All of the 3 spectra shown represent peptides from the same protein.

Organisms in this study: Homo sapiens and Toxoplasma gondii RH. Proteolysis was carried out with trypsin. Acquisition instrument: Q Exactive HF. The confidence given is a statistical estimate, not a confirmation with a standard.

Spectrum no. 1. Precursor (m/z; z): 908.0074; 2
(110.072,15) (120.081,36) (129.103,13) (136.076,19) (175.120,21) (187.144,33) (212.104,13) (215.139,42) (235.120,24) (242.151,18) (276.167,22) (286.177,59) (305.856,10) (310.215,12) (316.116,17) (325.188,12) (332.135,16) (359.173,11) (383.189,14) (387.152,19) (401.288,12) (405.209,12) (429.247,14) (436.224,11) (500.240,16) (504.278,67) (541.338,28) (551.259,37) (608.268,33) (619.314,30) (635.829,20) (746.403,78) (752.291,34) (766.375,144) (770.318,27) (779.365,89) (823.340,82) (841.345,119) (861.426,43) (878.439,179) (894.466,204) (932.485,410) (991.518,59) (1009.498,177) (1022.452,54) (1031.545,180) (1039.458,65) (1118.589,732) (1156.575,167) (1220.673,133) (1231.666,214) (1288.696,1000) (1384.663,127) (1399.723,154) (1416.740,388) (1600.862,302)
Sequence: TIALQGLSVWSEEILR, secure
Ion assignments:
* 1288.696 = y11
* 1118.589 = y9
* 932.485 = y7
* 1416.740 = y12
* 1600.862 = y14
* 1231.666 = y10
* 1031.545 = y8
* 1399.723 = y12-NH3
* 746.403 = y6
* 286.177 = b3
* 215.139 = b2
* 187.144 = a2
* 175.120 = y1
* 242.151 = internal-LQ
* 401.288 = y3

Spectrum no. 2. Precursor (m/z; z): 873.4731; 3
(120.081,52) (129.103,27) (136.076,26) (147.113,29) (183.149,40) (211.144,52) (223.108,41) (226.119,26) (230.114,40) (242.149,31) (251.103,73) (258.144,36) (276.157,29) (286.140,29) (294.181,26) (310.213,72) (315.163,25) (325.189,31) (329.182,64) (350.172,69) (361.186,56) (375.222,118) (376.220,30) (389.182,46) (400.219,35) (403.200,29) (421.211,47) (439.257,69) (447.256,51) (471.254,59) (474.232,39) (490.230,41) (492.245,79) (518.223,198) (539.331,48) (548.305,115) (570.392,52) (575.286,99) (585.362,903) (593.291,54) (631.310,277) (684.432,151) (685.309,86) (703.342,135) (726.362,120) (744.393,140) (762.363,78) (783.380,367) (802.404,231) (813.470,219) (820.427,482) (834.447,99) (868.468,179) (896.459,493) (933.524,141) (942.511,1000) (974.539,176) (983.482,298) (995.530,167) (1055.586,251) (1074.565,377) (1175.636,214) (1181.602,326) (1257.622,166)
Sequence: SYVAATQVIPSGFELIEEVPIVEK, secure
Ion assignments:
* 942.511 = y8
* 585.362 = y5
* 820.427 = b8
* 631.310 = internal-PSGFEL
* 1055.586 = y9
* 802.404 = b8-H2O
* 813.470 = y7
* 1175.636 = y22-H2O++
* 518.223 = internal-PSGFE
* 684.432 = y6
* 703.342 = b7-H2O
* 375.222 = y3
* 575.286 = b6-H2O
* 834.447 = y15-H2O++
* 492.245 = b5
* 251.103 = b2
* 310.213 = internal-VIP
* 350.172 = b3
* 439.257 = internal-EVPI
* 329.182 = internal-TQV
* 593.291 = b6
* 120.081 = imm. F
* 211.144 = internal-IP
* 421.211 = b4
* 389.182 = internal-PSGF
* 223.108 = a2
* 183.149 = internal-IP-CO
* 230.114 = internal-TQ
* 474.232 = b5-H2O
* 258.144 = y2-H2O
* 400.219 = internal-ATQV
* 242.149 = internal-VAA
* 276.157 = y2
* 147.113 = y1
* 403.200 = b4-H2O
* 129.103 = y1-H2O
* 136.076 = imm. Y

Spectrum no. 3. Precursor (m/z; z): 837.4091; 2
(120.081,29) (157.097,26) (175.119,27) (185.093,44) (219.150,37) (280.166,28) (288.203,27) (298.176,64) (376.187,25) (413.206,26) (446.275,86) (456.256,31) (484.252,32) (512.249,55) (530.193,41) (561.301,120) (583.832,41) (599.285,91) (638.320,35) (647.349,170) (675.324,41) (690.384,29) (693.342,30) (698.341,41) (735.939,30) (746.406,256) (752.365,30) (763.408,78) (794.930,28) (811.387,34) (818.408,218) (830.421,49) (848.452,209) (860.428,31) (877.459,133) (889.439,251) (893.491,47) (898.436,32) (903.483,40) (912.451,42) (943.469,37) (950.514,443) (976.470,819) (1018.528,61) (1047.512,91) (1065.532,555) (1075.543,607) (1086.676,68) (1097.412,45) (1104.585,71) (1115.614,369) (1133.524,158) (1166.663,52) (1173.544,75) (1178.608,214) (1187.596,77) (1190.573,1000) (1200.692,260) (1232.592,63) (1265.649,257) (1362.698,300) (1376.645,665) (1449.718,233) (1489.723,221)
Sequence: SPLWDVSAAADDLTGR, secure
Ion assignments:
* 1190.573 = y12
* 976.470 = y10
* 1376.645 = y13
* 1075.543 = y11
* 889.439 = y9
* 1489.723 = y14
* 818.408 = y8
* 561.301 = y5
* 599.285 = b5
* 446.275 = y4
* 1173.544 = y12-NH3
* 298.176 = b3
* 512.249 = internal-PLWD
* 185.093 = b2
* 698.341 = b6
* 484.252 = b4
* 280.166 = b3-H2O
* 175.119 = y1
* 157.097 = a2

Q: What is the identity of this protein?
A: Transmembrane protein (BN1205_056640, V4ZDB4, Toxoplasma gondii).